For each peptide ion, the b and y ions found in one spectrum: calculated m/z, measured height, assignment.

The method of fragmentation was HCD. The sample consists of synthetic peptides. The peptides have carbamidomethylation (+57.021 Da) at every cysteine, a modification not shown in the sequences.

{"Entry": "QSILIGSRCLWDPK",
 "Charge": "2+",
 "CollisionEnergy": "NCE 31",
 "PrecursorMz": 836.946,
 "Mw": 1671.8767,
 "peakList": {"147.113": [679, "y1"],"216.098": [431, "b2"],"244.166": [10000, "y2"],"329.182": [704, "b3"],"359.193": [309, "y3"],"442.266": [430, "b4"],"545.272": [168, "y4"],"555.350": [54, "b5"],"559.774": [63, "y9^2"],"616.316": [70, "y10^2"],"672.858": [120, "y11^2"],"715.366": [183, "b12^2"],"729.400": [128, "y12^2"],"772.916": [76, "y13^2"],"855.505": [111, "b8"],"1015.535": [57, "b9"],"1061.520": [141, "y8"],"1118.541": [768, "y9"],"1128.619": [180, "b10"],"1231.625": [526, "y10"],"1314.699": [570, "b11"],"1344.709": [442, "y11"],"1429.726": [7207, "b12"],"1457.793": [133, "y12"],"1544.825": [88, "y13"]}}

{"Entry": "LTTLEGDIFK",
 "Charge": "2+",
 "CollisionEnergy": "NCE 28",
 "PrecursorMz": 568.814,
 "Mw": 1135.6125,
 "peakList": {"147.113": [449, "y1"],"215.139": [4553, "b2"],"294.181": [811, "y2"],"316.187": [488, "b3"],"407.265": [630, "y3"],"411.224": [398, "y7^2"],"429.271": [139, "b4"],"461.748": [815, "y8^2"],"512.271": [415, "y9^2"],"522.292": [320, "y4"],"558.313": [132, "b5"],"579.314": [2610, "y5"],"708.356": [5791, "y6"],"730.362": [153, "b7"],"821.440": [3691, "y7"],"843.446": [61, "b8"],"922.488": [10000, "y8"],"1023.536": [2311, "y9"]}}

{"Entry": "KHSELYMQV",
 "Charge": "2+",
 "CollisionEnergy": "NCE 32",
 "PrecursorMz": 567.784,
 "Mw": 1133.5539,
 "peakList": {"118.086": [2130, "y1"],"246.145": [2817, "y2"],"266.161": [2629, "b2"],"298.164": [369, "b5^2"],"353.193": [740, "b3"],"377.185": [1121, "y3"],"379.695": [2076, "b6^2"],"445.215": [1248, "b7^2"],"482.236": [1002, "b4"],"509.245": [850, "b8^2"],"595.320": [3062, "b5"],"758.383": [10000, "b6"],"869.407": [461, "y7"],"889.424": [6719, "b7"],"1017.482": [1342, "b8"]}}